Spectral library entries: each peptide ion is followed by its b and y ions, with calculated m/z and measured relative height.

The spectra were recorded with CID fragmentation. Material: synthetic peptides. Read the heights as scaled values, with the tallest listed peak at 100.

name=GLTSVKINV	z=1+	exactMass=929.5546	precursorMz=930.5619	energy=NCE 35
         m/e    intensity   Annotation
======================================
     272.160            1          b3+
     345.213            1          y3+
     359.193            1          b4+
     458.261           11          b5+
     473.308           17          y4+
     572.377            5          y5+
     586.356            7          b6+
     659.409            4          y6+
     699.440          100          b7+
     760.456            5          y7+
     813.483           48          b8+
     873.540            1          y8+

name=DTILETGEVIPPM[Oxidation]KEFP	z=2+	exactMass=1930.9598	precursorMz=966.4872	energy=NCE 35
         m/e    intensity   Annotation
======================================
     330.166            1          b3+
     392.182            1          y3+
     443.250            1          b4+
     520.277            1          y4+
     537.289            1         y9++
     572.293            2          b5+
     630.321            1        y11++
     667.312            1          y5+
     673.340            1          b6+
     680.844            1        y12++
     730.362            1          b7+
     745.366            1        y13++
     764.365            3          y6+
     770.900            1        b14++
     801.908            1        y14++
     835.421           23        b15++
     858.450            1        y15++
     859.404            6          b8+
     861.417           68          y7+
     908.956          100        b16++
     908.974          100        y16++
     958.473            1          b9+
     974.502            1          y8+
    1071.557           52         b10+
    1073.570            9          y9+
    1168.610            1         b11+
    1202.613            1         y10+
    1259.634            1         y11+
    1265.662            1         b12+
    1360.682            1         y12+
    1412.698            1         b13+
    1489.724            1         y13+
    1540.793            1         b14+
    1602.808            1         y14+
    1669.835            3         b15+
    1816.904            1         b16+
    1816.940            1         y16+

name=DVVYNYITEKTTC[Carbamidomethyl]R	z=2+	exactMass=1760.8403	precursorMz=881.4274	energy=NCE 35
         m/e    intensity   Annotation
======================================
     314.171           11          b3+
     335.150            5          y2+
     436.197           12          y3+
     448.219            1         y7++
     477.234            5          b4+
     504.761            2         y8++
     537.245           43          y4+
     586.292            7         y9++
     591.277            6          b5+
     613.309            1        b10++
     643.314           22        y10++
     665.340           53          y5+
     714.356            1        b12++
     724.846           86        y11++
     754.341           26          b6+
     774.380           66        y12++
     794.372           32        b13++
     794.383           32          y6+
     823.914           25        y13++
     867.425            6          b7+
     895.430          100          y7+
     968.472            2          b8+
    1008.514           84          y8+
    1097.515            4          b9+
    1171.578           58          y9+
    1225.610            1         b10+
    1285.620           53         y10+
    1326.658            6         b11+
    1427.705            1         b12+
    1448.684           32         y11+
    1547.752            5         y12+
    1587.736            2         b13+